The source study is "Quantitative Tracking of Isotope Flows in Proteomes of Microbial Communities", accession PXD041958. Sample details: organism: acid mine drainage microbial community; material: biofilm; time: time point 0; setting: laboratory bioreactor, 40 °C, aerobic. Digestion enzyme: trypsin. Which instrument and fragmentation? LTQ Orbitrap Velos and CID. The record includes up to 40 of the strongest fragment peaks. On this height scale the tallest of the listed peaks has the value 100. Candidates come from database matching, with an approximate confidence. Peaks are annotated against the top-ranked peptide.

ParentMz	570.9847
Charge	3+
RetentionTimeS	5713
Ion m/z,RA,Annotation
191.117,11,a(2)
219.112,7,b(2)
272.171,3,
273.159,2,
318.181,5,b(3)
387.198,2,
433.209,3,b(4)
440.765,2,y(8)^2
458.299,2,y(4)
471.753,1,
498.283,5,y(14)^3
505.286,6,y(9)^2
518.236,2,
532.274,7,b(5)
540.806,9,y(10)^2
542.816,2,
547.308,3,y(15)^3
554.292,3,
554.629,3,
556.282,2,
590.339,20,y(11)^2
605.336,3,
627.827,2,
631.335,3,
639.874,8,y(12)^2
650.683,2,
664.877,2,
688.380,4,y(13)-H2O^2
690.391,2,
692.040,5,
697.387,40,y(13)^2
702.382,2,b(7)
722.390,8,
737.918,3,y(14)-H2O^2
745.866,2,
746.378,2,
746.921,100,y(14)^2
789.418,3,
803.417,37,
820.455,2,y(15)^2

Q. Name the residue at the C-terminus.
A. K (lysine).

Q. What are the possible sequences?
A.
1. AFVDVVAQ(+0.98)AHTILTPK - 98%